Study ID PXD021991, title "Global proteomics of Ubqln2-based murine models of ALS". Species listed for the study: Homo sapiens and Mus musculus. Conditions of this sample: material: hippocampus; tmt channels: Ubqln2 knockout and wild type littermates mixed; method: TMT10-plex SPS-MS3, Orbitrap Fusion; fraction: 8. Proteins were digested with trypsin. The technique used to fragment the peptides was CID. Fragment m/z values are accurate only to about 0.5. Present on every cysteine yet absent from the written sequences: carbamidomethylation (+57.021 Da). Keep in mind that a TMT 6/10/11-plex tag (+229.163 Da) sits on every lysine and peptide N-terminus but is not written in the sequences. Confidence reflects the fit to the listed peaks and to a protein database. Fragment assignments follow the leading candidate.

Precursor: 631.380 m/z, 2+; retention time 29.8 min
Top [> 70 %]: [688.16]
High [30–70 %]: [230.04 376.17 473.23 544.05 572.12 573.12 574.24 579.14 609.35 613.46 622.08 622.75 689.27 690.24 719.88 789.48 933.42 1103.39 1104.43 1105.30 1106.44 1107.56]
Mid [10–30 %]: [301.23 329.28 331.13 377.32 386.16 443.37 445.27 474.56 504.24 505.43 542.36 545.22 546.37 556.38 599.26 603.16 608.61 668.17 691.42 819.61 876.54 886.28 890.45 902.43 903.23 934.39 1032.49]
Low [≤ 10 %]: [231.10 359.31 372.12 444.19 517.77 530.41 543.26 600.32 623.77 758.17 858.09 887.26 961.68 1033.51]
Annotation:
301.23  a_1
329.28  b_1
376.17  y_1
377.32  y_1 M+1
386.16  b_2
445.27  a_3
473.23  b_3
504.24  y_3
556.38  b_4-H2O
574.24  b_4
622.08  precursor-H2O^2
688.16  y_5
758.17  b_6
789.48  y_6
876.54  y_7
886.28  b_8
887.26  b_8 M+1
933.42  y_8
934.39  y_8 M+1
Top candidate: VGSTPSGAK
ID confidence: 99%
Chemical formula: C49[13C]8H98N12[15N]2O17
Explained intensity: 34%
Bonds covered: 6 of 8
Protein's organism: Mus musculus
Order taken from the database: P5-S6, G7-A8